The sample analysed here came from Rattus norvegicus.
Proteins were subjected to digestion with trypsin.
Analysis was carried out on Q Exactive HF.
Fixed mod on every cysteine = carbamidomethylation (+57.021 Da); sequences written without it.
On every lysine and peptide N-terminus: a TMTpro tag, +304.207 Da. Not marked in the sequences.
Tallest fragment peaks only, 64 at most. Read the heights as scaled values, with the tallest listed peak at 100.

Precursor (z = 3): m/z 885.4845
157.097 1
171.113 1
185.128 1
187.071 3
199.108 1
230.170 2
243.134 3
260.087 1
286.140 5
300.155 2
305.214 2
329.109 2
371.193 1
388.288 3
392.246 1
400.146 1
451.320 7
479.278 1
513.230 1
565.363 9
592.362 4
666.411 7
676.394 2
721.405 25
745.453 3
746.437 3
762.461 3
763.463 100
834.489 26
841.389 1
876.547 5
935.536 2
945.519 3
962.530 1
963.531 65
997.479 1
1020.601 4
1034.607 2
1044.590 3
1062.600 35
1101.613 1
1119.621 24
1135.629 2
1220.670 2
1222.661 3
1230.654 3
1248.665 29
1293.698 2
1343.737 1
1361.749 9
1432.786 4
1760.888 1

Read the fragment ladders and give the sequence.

Given a precursor m/z of 885.4845 and a charge of 3+, the neutral mass equals 2653.432 Da.

y series | from C-terminus | start H2O + H+ (19.018):
y1 451.320: +432.302 = K(+304.21)
y2 565.363: +114.043 = N
y3 666.411: +101.048 = T
y4 763.463: +97.052 = P
y5 876.547: +113.084 = L/I
y7 1020.601: +144.054 = a gap that may be G + S (this step gives no order)
y8 1135.629: +115.028 = D
y9 1222.661: +87.032 = S
y10 1293.698: +71.037 = A
From: last y ion; to: whole peptide (MH+); difference: 1360.74 = a stretch that the mass alone does not identify

b ladder from the N-terminus, baseline proton = 1.007:
b1 392.246: +391.239 = S with the terminal +304.21
b2 479.278: +87.032 = S
b3 592.362: +113.084 = L/I
b4 721.405: +129.043 = E
b5 834.489: +113.084 = L/I
b6 963.531: +129.042 = E
b7 1062.600: +99.069 = V
b8 1119.621: +57.021 = G
b9 1248.665: +129.044 = E
b10 1361.749: +113.084 = L/I
b11 1432.786: +71.037 = A

Reading, N- to C-terminus: SSLELEVGELASD<144.054>LPTNK (unresolved stretches are given as masses). I and L are not distinguished.

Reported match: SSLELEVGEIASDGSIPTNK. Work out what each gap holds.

144.054 Da is GS, whose residues add up to 144.053.
Its calculated mass is 2653.431 Da, and the precursor gives 2653.432.

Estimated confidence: 0.99
Fragment annotation:
int(VG)	157.097
int(PT-CO)	171.113
int(IA)	185.128
int(GE)	187.071
int(PT)	199.108
int(LE)	243.134
int(SDG)	260.087
int(EVG)	286.140
int(GEI)	300.155
tag ion	305.214
int(GEIA)	371.193
b1	392.246
y1	451.320
b2	479.278
y2	565.363
b3	592.362
y3	666.411
b4	721.405
y4-H2O	745.453
y4-NH3	746.437
y4	763.463
b5	834.489
y5	876.547
a6	935.536
b6-H2O	945.519
b6	963.531
y7	1020.601
a7	1034.607
b7-H2O	1044.590
b7	1062.600
b8-H2O	1101.613
b8	1119.621
y8	1135.629
a9	1220.670
y9	1222.661
b9-H2O	1230.654
b9	1248.665
y10	1293.698
b10-H2O	1343.737
b10	1361.749
b11	1432.786
b15-H2O	1760.888